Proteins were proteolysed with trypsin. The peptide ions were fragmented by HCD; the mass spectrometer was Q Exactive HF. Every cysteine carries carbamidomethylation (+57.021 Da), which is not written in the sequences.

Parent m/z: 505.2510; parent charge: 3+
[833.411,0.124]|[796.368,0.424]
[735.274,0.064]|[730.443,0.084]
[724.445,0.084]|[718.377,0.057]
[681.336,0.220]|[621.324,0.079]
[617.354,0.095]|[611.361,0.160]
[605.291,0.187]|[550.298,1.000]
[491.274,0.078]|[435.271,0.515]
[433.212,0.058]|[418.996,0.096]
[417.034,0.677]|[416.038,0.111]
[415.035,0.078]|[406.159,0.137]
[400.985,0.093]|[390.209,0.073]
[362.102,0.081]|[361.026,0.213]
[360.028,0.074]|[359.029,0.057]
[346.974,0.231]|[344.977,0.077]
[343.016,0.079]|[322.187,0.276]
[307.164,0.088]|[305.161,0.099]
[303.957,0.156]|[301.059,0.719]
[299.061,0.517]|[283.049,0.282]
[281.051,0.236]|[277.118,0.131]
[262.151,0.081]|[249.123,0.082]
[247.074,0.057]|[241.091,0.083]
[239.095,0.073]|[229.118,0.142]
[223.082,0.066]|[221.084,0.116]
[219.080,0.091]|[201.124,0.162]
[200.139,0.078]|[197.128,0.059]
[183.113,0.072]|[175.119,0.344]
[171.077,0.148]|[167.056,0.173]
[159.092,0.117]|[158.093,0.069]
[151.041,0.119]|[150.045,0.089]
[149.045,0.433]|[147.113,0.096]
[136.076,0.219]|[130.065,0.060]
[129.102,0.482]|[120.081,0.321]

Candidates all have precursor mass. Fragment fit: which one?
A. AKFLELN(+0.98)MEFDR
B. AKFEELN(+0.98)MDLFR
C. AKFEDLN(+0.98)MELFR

B fits best. Matched b and y fragment ions: 2 for A, 10 for B and 4 for C.

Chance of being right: 99%
Matched peaks: 175.119 -> y1, 322.187 -> y2, 435.271 -> y3, 550.298 -> y4, 681.336 -> y5, 796.368 -> y6, 200.139 -> b2, 605.291 -> b5, 718.377 -> b6, 833.411 -> b7, 158.093 -> y1-NH3, 305.161 -> y2-NH3, 183.113 -> b2-NH3, 362.102 -> int(N(+0.98)MD), 406.159 -> int(FEE), 120.081 -> immonium F